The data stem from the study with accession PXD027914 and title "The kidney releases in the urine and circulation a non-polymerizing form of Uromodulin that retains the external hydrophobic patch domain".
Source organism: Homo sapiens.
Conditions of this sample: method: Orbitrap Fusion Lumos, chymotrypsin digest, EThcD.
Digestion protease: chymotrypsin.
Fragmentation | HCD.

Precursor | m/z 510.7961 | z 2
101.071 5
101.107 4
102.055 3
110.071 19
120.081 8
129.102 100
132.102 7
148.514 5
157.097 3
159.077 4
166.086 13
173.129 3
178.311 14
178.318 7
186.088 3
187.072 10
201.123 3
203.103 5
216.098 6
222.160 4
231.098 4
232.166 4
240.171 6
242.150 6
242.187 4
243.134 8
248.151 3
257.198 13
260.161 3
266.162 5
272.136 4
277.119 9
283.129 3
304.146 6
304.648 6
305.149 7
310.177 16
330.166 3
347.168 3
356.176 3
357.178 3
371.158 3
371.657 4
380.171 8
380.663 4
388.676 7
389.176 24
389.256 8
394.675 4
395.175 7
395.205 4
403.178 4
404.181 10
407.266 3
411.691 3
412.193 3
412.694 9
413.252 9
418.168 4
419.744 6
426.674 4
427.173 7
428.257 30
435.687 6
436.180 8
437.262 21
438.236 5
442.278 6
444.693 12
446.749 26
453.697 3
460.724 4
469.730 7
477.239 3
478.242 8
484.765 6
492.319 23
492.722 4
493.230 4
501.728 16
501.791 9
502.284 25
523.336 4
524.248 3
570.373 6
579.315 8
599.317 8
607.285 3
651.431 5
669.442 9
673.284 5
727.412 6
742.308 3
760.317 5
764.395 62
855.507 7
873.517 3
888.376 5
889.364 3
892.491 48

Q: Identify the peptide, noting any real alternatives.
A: KKGQKVGEF
Confidence in the match: firm

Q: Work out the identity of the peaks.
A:
166.086  y1
579.315  y5
764.395  y7
892.491  y8
446.749  y8 2+
257.198  b2
442.278  b4
570.373  b5
669.442  b6
855.507  b8
428.257  b8 2+
277.119  y2-H2O
438.236  y8-NH3 2+
240.171  b2-NH3
651.431  b6-H2O
419.744  b8-NH3 2+
101.107  a1
501.791  p-H2O 2+
502.284  p-NH3 2+
413.252  int GQKV
101.071  immonium Q
102.055  immonium E
120.081  immonium F